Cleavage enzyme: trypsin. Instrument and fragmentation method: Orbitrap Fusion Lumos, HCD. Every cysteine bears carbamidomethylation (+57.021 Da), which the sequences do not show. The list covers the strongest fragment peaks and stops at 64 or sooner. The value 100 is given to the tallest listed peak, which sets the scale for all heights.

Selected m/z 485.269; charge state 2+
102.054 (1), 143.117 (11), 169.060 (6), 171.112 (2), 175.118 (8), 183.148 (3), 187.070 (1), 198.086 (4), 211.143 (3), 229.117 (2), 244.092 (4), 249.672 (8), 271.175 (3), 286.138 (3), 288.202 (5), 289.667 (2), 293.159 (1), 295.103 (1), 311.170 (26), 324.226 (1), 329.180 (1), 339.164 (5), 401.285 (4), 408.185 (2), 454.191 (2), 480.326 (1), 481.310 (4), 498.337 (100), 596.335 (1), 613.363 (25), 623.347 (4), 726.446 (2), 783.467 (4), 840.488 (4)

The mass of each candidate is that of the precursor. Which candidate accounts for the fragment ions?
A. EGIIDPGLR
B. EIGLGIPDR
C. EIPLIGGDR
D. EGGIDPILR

(D)
Looking at matched b and y ions, we get 5 for A, 2 for B, 2 for C and 11 for D.

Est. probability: 95%
Annotated peaks:
498.337,y4+
613.363,y5+
143.117,internal GI-CO
249.672,y4++
175.118,y1+
169.060,b2-H2O+
288.202,y2+
339.164,b4-H2O+
783.467,y7+
840.488,y8+
481.310,y4-NH3+
401.285,y3+
244.092,b3+
286.138,internal GID
183.148,internal PI-CO
211.143,internal PI
271.175,y2-NH3+
171.112,internal GI
726.446,y6+
454.191,b5-H2O+
229.117,internal ID
596.335,y5-NH3+
324.226,internal PIL
102.054,a1+
480.326,y4-H2O+
187.070,b2+